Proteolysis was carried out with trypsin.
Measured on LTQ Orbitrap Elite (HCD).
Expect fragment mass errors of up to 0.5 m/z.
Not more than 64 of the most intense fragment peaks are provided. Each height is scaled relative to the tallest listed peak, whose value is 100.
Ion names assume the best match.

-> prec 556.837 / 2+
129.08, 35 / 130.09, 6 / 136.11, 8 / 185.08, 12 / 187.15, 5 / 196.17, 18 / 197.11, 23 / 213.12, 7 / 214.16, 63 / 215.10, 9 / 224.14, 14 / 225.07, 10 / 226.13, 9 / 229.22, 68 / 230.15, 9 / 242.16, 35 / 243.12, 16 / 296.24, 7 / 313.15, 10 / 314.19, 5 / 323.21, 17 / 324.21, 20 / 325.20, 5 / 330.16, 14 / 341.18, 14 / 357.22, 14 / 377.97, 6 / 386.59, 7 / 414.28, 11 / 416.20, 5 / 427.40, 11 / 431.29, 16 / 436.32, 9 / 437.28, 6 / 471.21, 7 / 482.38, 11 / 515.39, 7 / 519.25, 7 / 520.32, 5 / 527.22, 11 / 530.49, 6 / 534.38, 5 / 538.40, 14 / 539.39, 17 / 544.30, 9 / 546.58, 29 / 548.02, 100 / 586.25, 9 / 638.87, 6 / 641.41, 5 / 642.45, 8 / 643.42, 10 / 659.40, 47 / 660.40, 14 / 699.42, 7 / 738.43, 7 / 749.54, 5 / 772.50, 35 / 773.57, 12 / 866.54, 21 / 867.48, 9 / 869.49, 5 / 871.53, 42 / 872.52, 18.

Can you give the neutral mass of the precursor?
The m/z less the proton mass (1.00728), all multiplied by 2, is 1111.659 Da.

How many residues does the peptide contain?
A total of 10 residues.

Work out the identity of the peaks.
- y2, 229.22
- y3, 357.22
- y4, 471.21
- y6, 659.40
- y6++, 330.16
- y7, 772.50
- y8, 871.53
- b2, 242.16
- b3, 341.18
- b6, 642.45
- y6-H2O, 641.41
- b2-H2O, 224.14
- b3-H2O, 323.21
- b3-NH3, 324.21
- b4-H2O, 436.32
- b5-NH3, 538.40
- b7-H2O, 738.43
- b8-H2O, 866.54
- a2, 214.16
- a3, 313.15
- p-H2O++, 548.02
- y6 isotope, 660.40
- y7 isotope, 773.57
- y8 isotope, 872.52

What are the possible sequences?
QIVLTSNKPL
Conf.: confident

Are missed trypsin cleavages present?
There are none.

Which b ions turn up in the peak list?
b2, b3 and b6.

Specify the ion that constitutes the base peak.
m/z 548.02, ion p-H2O++, the whole peptide after loss of water.

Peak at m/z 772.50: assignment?
Peak m/z 772.50 -> y7: the last 7 residues (LTSNKPL), charge 1+.